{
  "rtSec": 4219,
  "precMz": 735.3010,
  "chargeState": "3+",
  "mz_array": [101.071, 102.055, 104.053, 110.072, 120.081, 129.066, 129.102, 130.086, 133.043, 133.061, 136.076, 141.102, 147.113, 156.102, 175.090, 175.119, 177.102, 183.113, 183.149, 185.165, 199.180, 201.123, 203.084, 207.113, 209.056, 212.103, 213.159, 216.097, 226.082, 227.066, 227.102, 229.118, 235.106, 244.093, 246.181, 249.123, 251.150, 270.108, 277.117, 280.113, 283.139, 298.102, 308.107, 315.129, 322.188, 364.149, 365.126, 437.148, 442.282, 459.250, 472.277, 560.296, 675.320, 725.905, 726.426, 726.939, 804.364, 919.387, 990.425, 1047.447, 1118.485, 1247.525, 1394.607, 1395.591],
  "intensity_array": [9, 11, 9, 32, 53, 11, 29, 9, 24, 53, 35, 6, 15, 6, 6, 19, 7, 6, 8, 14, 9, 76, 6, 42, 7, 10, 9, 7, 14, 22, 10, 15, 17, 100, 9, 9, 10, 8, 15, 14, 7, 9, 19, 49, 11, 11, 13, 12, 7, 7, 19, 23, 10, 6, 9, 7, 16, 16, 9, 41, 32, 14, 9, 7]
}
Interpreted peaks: 175.119 is y1 +R, 322.188 is y2 +F, 459.250 is y3 +H, 560.296 is y4 +T, 675.320 is y5 +D, 804.364 is y6 +E, 919.387 is y7 +D, 990.425 is y8 +A, 1047.447 is y9 +G, 1118.485 is y10 +A, 1247.525 is y11 +E, 1394.607 is y12 +F, 244.093 is b2 +DQ, 315.129 is b3 +A, 226.082 is b2-18, 227.066 is b2-17, 298.102 is b3-17, 216.097 is a2, 129.066 is internal AG, 175.090 is internal AM-28, 203.084 is internal AM, 249.123 is internal FE-28, 277.117 is internal FE, 280.113 is internal FC(cam)-28, 308.107 is internal FC(cam), 365.126 is internal GFC(cam), 437.148 is internal C(cam)FE, 101.071 is Q immonium, 102.055 is E immonium, 104.053 is M immonium, 110.072 is H immonium, 120.081 is F immonium, 133.043 is C(cam) immonium
Best match: DQAMGFC(cam)FEAGADEDTHFR, 0.99
Elemental formula: C93H130N26O33S2
Mass error: +3.5 ppm
Bond coverage: 14 of 18
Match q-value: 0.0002
Neutral mass: 2202.881 Da

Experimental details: Cleaved with trypsin. Mass spectrometer Q Exactive HF, fragmentation HCD.